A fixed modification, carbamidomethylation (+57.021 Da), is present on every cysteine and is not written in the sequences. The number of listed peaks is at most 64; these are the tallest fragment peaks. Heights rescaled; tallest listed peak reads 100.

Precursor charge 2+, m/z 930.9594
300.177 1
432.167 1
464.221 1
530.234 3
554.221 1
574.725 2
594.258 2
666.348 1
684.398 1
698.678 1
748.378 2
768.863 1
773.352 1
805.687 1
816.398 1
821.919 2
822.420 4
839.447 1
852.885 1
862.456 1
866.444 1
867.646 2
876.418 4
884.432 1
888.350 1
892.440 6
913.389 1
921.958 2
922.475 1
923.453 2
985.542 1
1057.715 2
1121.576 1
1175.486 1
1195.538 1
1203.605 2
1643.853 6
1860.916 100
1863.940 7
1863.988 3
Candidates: {"MSPDVKDLVESSNNVAR": "90%"}
Mods: none
Elemental formula: C76H129N23O29S
Calculated monoisotopic mass: 1859.9047 Da
Error: -0.3 ppm
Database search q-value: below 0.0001
Precursor neutral mass: 1859.904 Da
Order taken from the database: M1-S2, P3-V5, L8-V9, E10-R17
Peak annotations: 1860.916 [precursor+], 876.418 [y8+], 822.420 [y15++ iso1], 530.234 [b5+], 1203.605 [y11+], 821.919 [y15++], 921.958 [precursor-H2O++], 666.348 [y12++], 773.352 [b7+]

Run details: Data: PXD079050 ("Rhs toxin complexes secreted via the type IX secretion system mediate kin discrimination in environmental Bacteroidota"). The biological source of the sample is Chryseobacterium nematophagum. Sample details: material: culture supernatant (secreted proteins); genotype: wild type; time: overnight culture; extract: TCA precipitation. Protease for the digest: trypsin. Note that the instrument was timsTOF HT.